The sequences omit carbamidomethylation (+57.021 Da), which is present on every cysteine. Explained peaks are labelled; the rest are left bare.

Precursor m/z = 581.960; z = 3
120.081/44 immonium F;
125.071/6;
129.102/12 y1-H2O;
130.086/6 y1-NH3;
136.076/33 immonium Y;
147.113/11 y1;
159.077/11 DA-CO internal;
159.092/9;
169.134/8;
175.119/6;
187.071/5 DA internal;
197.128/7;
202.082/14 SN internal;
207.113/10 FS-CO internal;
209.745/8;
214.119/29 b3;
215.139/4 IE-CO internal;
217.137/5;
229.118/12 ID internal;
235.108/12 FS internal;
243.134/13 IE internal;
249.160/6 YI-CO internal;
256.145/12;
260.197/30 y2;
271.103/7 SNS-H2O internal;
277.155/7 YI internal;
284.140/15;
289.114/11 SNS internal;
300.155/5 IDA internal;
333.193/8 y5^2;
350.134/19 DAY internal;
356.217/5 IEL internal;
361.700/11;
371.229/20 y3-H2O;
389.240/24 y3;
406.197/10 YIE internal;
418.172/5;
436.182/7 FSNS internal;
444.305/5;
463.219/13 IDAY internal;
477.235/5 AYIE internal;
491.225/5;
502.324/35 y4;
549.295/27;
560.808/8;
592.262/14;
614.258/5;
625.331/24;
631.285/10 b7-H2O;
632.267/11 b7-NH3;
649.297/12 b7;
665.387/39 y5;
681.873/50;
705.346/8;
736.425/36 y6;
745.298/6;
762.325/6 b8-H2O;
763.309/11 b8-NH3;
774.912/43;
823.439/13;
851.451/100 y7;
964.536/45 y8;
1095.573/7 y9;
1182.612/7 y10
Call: GGVFSNSMIDAYIELK
Posterior probability: 99%
Formula: C78H122N18O25S | Theoretical neutral mass: 1742.8549 Da | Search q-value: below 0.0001 | From protein: Glutamine synthetase (glnA1, Q0K990) | Residues: 434-449 | Measured neutral mass: 1742.858 Da

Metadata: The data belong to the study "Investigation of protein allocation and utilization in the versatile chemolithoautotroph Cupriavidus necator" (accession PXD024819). Sampled organism(s): Cupriavidus necator H16. Experimental condition: strain: H16 (DSM 428); genome: GCA_000009285.2; material: whole cells; setting: chemostat steady state; medium: minimal medium, ammonium limitation (fructose carbon source); dilution rate: 0.25 per hour. The protease used was trypsin. Recorded with HCD fragmentation (instrument: Q Exactive HF).